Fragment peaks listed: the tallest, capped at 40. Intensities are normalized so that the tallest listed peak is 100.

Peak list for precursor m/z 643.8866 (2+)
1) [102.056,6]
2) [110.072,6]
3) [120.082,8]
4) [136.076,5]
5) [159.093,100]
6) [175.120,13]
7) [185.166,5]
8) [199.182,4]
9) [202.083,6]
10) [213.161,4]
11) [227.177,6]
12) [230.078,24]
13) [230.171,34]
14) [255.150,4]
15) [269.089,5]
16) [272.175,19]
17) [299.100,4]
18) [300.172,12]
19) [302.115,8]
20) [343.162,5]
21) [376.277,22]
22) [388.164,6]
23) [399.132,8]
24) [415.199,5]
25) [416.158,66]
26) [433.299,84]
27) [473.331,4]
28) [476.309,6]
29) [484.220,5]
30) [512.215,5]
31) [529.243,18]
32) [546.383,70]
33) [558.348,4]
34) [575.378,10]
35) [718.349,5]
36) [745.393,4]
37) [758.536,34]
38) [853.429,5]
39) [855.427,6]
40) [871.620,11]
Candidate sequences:
- NDWLLVLGK[TMT6plex] (confidence 99%)
Formula: C58[13C]4H100N13[15N]O15
Calculated monoisotopic mass: 1285.7597 Da
Matched intensity: 84%
Bonds covered: 6 of 8
Protein's organism: Cupriavidus necator
Peak assignments: 159.093 is immonium W, 185.166 is LV-CO internal, 199.182 is LL-CO internal, 202.083 is a2, 213.161 is LV internal, 227.177 is LL internal, 230.078 is b2, 230.171 is intact tag, 272.175 is WL-CO internal, 300.172 is WL internal, 302.115 is DW internal, 376.277 is y1, 388.164 is a3, 399.132 is b3-NH3, 415.199 is DWL internal, 416.158 is b3, 433.299 is y2, 512.215 is b4-NH3, 529.243 is b4, 546.383 is y3, 758.536 is y5, 871.620 is y6

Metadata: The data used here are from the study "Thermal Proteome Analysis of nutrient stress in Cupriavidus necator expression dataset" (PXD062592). The sample was sourced from Cupriavidus necator H16. The sample: strain: H16; material: cells. Peptides were generated by digestion with trypsin. Spectrometer: Q Exactive. Note that fragments of known charge are reported as if singly charged.